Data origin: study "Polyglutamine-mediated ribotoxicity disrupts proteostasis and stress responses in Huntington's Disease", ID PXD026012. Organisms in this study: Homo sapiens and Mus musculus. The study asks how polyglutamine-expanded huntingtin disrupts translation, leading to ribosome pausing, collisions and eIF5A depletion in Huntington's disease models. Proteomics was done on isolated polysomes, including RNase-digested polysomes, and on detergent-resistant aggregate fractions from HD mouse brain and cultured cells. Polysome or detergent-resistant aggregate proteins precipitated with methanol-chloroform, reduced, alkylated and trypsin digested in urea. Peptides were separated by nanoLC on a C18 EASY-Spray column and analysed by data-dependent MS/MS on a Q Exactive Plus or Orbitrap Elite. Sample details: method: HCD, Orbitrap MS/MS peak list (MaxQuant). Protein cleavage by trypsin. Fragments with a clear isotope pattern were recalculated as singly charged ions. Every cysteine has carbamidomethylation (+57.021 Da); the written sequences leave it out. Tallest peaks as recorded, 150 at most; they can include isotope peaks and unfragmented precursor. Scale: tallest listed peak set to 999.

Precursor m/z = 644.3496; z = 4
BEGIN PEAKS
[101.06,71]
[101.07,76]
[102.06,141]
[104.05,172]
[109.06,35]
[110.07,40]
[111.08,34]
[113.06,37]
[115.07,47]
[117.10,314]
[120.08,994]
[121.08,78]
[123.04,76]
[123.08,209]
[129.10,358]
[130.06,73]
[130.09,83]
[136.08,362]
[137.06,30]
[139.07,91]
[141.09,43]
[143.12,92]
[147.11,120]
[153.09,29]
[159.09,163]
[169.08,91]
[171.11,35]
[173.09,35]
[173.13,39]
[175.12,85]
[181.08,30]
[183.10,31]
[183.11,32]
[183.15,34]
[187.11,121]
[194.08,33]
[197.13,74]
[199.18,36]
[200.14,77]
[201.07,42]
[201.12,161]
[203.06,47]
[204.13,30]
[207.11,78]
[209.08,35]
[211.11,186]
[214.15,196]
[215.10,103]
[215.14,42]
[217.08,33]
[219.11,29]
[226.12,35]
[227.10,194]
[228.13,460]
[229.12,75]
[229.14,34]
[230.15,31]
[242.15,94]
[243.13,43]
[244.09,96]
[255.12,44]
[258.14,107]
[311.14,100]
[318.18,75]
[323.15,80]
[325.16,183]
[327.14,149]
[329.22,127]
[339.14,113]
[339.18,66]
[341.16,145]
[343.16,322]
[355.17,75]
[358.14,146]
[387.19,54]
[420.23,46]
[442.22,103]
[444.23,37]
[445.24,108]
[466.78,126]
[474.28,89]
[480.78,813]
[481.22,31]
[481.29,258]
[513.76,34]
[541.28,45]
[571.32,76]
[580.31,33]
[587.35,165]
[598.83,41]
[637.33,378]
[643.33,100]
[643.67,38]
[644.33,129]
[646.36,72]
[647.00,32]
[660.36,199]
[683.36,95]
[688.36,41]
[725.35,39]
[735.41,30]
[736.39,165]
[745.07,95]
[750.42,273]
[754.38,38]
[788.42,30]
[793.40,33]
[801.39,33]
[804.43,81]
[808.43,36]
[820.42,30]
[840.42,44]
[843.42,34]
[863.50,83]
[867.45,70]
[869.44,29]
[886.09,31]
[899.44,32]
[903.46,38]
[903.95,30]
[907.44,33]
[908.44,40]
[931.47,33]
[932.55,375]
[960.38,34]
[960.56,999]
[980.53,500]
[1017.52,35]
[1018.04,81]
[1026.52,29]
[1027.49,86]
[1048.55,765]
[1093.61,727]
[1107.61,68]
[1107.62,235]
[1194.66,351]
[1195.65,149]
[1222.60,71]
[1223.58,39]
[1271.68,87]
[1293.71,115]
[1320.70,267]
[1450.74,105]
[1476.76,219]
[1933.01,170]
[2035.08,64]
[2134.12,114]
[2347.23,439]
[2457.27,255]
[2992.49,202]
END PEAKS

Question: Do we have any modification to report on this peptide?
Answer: No reportable modification.

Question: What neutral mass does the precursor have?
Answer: 2573.369 Da [(m/z − 1.00728) × 4].

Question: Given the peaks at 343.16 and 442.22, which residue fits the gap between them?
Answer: The separation is 99.06, consistent with valine (V) at residue mass 99.07.

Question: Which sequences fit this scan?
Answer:
1. VQDVVTKYSNFVSFPLYLNGKR 99%

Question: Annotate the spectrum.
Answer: imm Q (101.07) | imm F (120.08) | imm F isotope (121.08) | imm Y (136.08) | y1 (175.12) | a2 (200.14) | b2-NH3 (211.11) | b2 (228.13) | b2 isotope (229.14) | VTK internal (329.22) | b3 (343.16) | b4 (442.22) | SFPL internal (445.24) | y4 (474.28) | y8²⁺ (480.78) | y5 (587.35) | y6 (750.42) | y7 (863.50) | y8 (960.56) | y19-H2O²⁺ (1107.61) | y9 (1107.62) | y10 (1194.66) | y11 (1293.71) | y16 (1933.01) | y20 (2347.23) | y21-H2O (2457.27)

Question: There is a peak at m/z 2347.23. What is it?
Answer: You are looking at y20 at m/z 2347.23, which corresponds to the last 20 residues (DVVTKYSNFVSFPLYLNGKR), charge 1+.

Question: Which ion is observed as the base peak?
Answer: m/z 960.56 is y8: the last 8 residues (PLYLNGKR), charge 1+.